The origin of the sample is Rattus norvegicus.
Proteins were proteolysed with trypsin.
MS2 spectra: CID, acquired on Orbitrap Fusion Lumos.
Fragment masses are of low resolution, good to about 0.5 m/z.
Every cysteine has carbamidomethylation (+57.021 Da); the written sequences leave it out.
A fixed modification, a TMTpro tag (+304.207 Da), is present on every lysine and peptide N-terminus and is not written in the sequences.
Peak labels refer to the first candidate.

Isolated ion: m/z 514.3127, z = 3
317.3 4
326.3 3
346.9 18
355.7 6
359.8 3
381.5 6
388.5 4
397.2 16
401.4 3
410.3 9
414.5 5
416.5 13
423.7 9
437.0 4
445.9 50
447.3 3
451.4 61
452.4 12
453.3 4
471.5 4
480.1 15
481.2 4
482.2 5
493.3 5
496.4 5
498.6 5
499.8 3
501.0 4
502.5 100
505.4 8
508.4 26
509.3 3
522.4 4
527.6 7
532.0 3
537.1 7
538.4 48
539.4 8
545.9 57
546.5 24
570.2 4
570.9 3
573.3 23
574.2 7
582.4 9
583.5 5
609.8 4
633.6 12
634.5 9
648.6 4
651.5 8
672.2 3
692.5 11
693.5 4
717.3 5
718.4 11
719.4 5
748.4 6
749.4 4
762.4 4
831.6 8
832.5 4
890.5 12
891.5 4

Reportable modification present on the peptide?
Nope.

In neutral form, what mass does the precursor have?
1539.916 Da, found by subtracting 1.00728 from the m/z and multiplying the difference by 3.

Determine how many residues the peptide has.
Peptide length = 9 residues.

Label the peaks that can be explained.
b5++ (410.3); b6++ (445.9); y1+ (451.4); y1+ isotope (452.4); b7++ (502.5); precursor-H2O+++ (508.4); y2+ (538.4); y2+ isotope (539.4); b8++ (545.9); y3+ (651.5); b4+ (762.4); b6+ (890.5); b6+ isotope (891.5)

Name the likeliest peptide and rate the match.
- SQLEGALSK | good

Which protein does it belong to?
Spectrin repeat containing nuclear envelope protein 1 (Syne1, A0ABK0LEP2), residues 3370 to 3378.